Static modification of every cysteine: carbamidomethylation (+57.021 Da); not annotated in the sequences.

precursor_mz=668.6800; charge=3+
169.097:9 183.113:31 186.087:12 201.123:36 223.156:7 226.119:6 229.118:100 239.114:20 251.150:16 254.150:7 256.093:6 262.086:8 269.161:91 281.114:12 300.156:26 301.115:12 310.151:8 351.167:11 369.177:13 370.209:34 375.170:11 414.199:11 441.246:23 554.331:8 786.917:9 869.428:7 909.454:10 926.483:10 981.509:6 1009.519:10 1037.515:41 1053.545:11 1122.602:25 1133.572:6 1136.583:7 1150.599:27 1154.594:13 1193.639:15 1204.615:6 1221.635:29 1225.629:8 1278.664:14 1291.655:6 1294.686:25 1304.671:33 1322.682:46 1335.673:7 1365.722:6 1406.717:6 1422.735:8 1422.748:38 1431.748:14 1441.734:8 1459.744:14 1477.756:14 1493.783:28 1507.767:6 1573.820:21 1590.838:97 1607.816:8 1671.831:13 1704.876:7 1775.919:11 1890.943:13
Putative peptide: LDANPAGVERGQNQIATHL
How sure: 99%
Elemental formula: C84H138N28O29
Precursor mass error: -0.1 ppm
Intensity explained: 54%
Bonds covered: 12 of 18
From protein: Trifunctional enzyme subunit alpha, mitochondrial (ech-1.2, Q9GYT0)
Residues: 407-425
Neutral mass: 2003.018 Da
Residues whose order the peaks leave open: V8-R10, G11-Q14, H18-L19
Peak annotations:
169.10,internal-PA
186.09,internal-AN
201.12,a2
226.12,internal-PAG
229.12,b2
239.11,internal-TH
251.15,y2-H2O
269.16,y2
300.16,b3
301.12,internal-DAN
310.15,internal-ATH
370.21,y3
414.20,b4
441.25,y4
554.33,y5
786.92,y15-H2O^2
981.51,y9
1365.72,y12
1422.75,y13
1493.78,y14
1573.82,y15-NH3
1590.84,y15
1704.88,y16
1775.92,y17
1890.94,y18

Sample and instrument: The sample comes from Caenorhabditis elegans. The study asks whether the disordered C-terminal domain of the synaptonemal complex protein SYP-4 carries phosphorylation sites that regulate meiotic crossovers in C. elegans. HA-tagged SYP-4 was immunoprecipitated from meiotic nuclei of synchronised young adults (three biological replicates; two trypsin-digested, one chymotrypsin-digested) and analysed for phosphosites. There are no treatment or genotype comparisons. Conditions of this sample: strain: syp-4::ha(ie29); gfp::cosa-1(meIs8); genotype: HA-tagged SYP-4, GFP-tagged COSA-1; material: meiotic nuclei from germline; time: young adult (48 hours after L1); medium: peptone-enriched nematode growth medium with E. coli OP50; treatment: bait: anti-HA antibody (SYP-4::HA); extract: anti-HA immunoprecipitation, in-gel digestion. The proteins underwent chymotrypsin digestion.